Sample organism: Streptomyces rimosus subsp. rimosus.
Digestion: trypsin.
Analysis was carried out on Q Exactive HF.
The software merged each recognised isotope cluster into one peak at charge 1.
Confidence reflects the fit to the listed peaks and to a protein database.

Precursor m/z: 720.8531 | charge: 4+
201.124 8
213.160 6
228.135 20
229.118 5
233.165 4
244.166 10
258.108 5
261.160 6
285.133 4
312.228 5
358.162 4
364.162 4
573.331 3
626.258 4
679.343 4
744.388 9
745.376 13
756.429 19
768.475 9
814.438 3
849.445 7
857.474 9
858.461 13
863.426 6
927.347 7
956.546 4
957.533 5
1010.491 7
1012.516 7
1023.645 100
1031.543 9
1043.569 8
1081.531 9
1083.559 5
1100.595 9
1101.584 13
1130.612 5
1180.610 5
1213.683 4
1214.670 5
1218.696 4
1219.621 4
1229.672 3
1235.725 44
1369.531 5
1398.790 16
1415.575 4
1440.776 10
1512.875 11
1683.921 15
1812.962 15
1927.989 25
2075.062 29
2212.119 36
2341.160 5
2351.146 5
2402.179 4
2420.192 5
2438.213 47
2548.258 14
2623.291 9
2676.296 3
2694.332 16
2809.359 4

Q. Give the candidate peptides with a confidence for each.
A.
1. ADAGQPEHFDEGDLYPDVRPALAQLR 99%

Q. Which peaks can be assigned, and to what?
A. 201.124 -> int DL-CO; 229.118 -> int DL; 258.108 -> b3; 285.133 -> int HF; 364.162 -> int PEH; 626.258 -> int PEHFD; 768.475 -> y7; 1023.645 -> y9; 1218.696 -> y11-NH3; 1219.621 -> y21++; 1235.725 -> y11; 1369.531 -> b13; 1398.790 -> y12; 1683.921 -> y15; 1812.962 -> y16; 1927.989 -> y17; 2075.062 -> y18; 2212.119 -> y19; 2341.160 -> y20; 2420.192 -> y21-H2O; 2438.213 -> y21; 2548.258 -> y22-H2O; 2623.291 -> y23; 2694.332 -> y24; 2809.359 -> y25